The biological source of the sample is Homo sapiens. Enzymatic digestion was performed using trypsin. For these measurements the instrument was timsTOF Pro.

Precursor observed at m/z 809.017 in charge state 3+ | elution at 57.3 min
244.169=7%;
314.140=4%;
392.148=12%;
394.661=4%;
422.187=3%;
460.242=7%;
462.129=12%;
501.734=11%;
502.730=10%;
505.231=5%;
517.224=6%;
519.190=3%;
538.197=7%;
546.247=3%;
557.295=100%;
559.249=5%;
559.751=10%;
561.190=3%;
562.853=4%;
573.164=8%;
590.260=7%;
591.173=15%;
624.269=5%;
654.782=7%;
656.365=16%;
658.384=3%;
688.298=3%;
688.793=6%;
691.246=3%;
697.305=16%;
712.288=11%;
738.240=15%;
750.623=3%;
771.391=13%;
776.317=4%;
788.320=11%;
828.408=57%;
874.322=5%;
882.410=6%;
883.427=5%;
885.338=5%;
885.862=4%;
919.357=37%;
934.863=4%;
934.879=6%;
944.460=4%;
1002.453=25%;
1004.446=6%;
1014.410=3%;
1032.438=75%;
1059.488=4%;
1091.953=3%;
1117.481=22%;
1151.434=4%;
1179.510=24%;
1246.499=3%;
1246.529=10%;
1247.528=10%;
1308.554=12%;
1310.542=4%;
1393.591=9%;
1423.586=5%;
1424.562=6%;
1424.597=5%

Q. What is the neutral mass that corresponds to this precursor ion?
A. 2424.029 Da, found by subtracting 1.00728 from the m/z and multiplying the difference by 3.

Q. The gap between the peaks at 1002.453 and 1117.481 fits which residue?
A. The separation is 115.028, consistent with aspartate (D) at residue mass 115.027.

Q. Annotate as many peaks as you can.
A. 244.169 [y2+]; 392.148 [int FED]; 394.661 [b7++]; 460.242 [y4+]; 462.129 [int DC(+71.04)GD]; 501.734 [y9++]; 505.231 [int IFED]; 557.295 [y5+]; 559.249 [y10++]; 590.260 [b10++]; 654.782 [b11++]; 656.365 [y6+]; 688.298 [y12-H2O++]; 688.793 [y12-NH3++]; 697.305 [y12++]; 712.288 [b12++]; 771.391 [y7+]; 788.320 [b7+]; 828.408 [y8+]; 885.338 [b15++]; 919.357 [b8+]; 934.879 [b16++]; 1002.453 [y9+]; 1004.446 [a9+]; 1032.438 [b9+]; 1117.481 [y10+]; 1179.510 [b10+]; 1246.529 [y11+]; 1247.528 [y11+ isotope]; 1308.554 [b11+]; 1393.591 [y12+]; 1423.586 [b12+]; 1424.597 [b12+ isotope]

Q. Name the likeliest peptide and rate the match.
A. DSAQRDDMIFEDC(+71.04)GDVPSEPK (prob. 0.99)